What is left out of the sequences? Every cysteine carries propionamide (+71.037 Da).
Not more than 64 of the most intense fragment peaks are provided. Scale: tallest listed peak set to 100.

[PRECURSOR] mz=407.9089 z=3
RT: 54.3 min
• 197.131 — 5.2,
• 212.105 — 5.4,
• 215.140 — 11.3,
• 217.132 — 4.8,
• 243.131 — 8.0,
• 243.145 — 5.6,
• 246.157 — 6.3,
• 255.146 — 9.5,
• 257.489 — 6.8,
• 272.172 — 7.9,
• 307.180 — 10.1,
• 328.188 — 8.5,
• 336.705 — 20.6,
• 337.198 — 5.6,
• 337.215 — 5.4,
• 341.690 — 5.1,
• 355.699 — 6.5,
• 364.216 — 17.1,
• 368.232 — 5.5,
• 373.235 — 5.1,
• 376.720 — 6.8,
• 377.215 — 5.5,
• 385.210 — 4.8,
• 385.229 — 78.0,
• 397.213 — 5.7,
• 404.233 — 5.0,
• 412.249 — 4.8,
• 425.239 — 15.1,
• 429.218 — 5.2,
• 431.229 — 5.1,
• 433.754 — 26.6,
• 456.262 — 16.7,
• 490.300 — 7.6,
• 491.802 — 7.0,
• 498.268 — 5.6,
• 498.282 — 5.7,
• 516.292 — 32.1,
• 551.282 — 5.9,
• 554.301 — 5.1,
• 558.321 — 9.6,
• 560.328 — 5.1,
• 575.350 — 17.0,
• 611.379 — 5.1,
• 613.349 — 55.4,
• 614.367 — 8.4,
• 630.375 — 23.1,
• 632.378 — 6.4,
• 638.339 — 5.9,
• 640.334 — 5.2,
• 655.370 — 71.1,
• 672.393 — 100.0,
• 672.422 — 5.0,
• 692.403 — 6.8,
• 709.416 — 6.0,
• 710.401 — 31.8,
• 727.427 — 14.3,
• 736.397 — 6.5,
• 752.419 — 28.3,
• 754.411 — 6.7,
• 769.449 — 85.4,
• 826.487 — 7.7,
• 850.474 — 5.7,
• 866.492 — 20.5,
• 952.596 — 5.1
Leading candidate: LEIPPPFRPR (very high, 99%)
Mods: none; Formula: C58H92N16O13; Calculated mass: 1220.7030 Da; Precursor mass error: +1.5 ppm; Share of listed intensity explained: 57%; Cleavages seen: 6 of 9; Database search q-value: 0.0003; From protein: Protein kinase C gamma type (PRKCG, P05129); Residues: 625-634; Protein's organism: Homo sapiens; Order taken from the database: L1-E2, F7-R8, P9-R10
Annotation: 215.140: a2+ | 243.131: b2+ | 255.146: y2-NH3+ | 272.172: y2+ | 328.188: y5-NH3++ | 336.705: y5++ | 376.720: y6-NH3++ | 385.229: y6++ | 425.239: y7-NH3++ | 433.754: y7++ | 490.300: y8++ | 498.282: PPFR internal | 558.321: y4-NH3+ | 575.350: y4+ | 655.370: y5-NH3+ | 672.393: y5+ | 752.419: y6-NH3+ | 769.449: y6+ | 866.492: y7+

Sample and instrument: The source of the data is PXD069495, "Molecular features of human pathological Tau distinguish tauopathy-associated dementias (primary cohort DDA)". The sample comes from Homo sapiens. The sample: material: cerebral cortex; clinical group: chronic traumatic encephalopathy; extract: sarkosyl-insoluble fraction. Digested with trypsin. Which instrument? timsTOF Pro.